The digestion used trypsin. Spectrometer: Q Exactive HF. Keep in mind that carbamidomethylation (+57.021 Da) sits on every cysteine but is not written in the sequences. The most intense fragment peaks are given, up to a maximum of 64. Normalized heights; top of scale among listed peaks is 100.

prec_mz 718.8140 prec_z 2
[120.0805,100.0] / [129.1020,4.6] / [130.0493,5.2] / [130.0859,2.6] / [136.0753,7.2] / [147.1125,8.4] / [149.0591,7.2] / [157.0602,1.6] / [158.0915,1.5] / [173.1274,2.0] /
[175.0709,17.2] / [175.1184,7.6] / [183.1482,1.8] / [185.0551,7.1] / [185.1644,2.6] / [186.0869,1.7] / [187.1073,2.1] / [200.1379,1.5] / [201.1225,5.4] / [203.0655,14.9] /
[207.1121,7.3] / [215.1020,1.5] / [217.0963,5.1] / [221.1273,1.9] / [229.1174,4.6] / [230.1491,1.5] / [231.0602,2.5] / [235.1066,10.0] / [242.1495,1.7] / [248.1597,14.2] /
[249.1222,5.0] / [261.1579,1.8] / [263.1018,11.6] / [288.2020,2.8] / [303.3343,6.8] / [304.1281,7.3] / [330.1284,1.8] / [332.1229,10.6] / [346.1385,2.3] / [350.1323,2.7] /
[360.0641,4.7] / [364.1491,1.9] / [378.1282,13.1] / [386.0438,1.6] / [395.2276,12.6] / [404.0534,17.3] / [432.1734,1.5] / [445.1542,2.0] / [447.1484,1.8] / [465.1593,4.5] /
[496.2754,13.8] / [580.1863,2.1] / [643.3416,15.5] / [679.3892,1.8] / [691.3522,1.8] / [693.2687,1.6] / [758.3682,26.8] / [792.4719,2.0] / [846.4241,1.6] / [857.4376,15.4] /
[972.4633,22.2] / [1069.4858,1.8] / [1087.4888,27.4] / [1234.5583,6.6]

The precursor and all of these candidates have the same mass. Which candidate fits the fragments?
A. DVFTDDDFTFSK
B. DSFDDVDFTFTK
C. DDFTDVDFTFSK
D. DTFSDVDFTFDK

DSFDDVDFTFTK, option B. Matched b and y ions: 3 for A, 14 for B, 4 for C and 2 for D.

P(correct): 99%
Fragment annotation: 120.0805 = imm(F), 1087.4888 = y9+, 758.3682 = y6+, 972.4633 = y8+, 175.0709 = a2+, 643.3416 = y5+, 857.4376 = y7+, 203.0655 = b2+, 248.1597 = y2+, 496.2754 = y4+, 378.1282 = internal-FDD, 395.2276 = y3+, 263.1018 = internal-FD, 332.1229 = b3-H2O+, 235.1066 = internal-SF, 147.1125 = y1+, 207.1121 = internal-SF-CO, 185.0551 = b2-H2O+, 1234.5583 = y10+, 217.0963 = internal-SF-H2O, 249.1222 = internal-FT, 129.1020 = y1-H2O+, 465.1593 = b4+, 350.1323 = b3+, 130.0859 = y1-NH3+, 231.0602 = internal-DD, 346.1385 = internal-DFT-H2O, 187.1073 = internal-DV-CO, 580.1863 = b5+, 445.1542 = internal-DDVD, 221.1273 = internal-FT-CO, 364.1491 = internal-DFT, 330.1284 = internal-DDV, 1069.4858 = y9-H2O+, 447.1484 = b4-H2O+, 215.1020 = internal-DV, 230.1491 = y2-H2O+